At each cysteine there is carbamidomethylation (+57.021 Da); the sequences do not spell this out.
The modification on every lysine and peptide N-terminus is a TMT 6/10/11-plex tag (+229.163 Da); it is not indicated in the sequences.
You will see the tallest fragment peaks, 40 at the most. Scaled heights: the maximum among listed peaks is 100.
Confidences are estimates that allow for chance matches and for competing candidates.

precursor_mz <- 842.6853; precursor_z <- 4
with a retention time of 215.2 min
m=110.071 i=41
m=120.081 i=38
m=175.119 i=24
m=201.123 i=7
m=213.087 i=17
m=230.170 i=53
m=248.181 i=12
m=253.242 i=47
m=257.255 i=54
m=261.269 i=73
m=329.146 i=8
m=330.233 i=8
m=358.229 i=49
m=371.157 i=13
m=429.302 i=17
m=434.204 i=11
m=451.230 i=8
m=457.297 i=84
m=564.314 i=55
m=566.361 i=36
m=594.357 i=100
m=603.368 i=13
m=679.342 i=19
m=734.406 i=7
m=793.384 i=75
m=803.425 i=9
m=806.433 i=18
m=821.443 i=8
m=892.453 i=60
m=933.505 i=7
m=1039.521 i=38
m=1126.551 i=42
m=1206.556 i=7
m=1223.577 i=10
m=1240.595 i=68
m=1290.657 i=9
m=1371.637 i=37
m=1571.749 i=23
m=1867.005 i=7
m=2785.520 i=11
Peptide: QVHPDTGVSSKAMSIMNSFVNDIFER
Estimated probability: 99%
PTMs: only the fixed ones; Theoretical neutral mass: 3366.7106 Da; Precursor mass error: +0.4 ppm; Bonds covered: 15 of 25; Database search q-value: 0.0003; Taxon: Mytilus galloprovincialis; Precursor neutral mass: 3366.712 Da
Ion assignments: 175.119 is y1; 451.230 is y3; 564.314 is y4; 679.342 is y5; 793.384 is y6; 892.453 is y7; 1039.521 is y8; 1126.551 is y9; 1240.595 is y10; 1371.637 is y11; 1571.749 is y13; 358.229 is b1; 457.297 is b2; 594.357 is b3; 806.433 is b5; 434.204 is y3-NH3; 1223.577 is y10-NH3; 933.505 is b14-H2O++; 330.233 is a1; 429.302 is a2; 566.361 is a3; 201.123 is SI internal; 213.087 is PD internal; 329.146 is VND internal; 371.157 is PDTG internal; 603.368 is SSKA internal; 110.071 is Imm-H; 120.081 is Imm-F; 230.170 is tag ion

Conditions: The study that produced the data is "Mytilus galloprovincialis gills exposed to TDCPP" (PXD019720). Species: Mytilus galloprovincialis. Sample conditions: run type: fraction series; material: gills; mixed conditions: control, solvent control (acetone) and TDCPP 10 µg/L at 7 and 28 days; extract: high pH reversed-phase peptide fraction; fraction: fraction 8. The protein sample was treated with trypsin for digestion. Data acquired on LTQ Orbitrap Elite.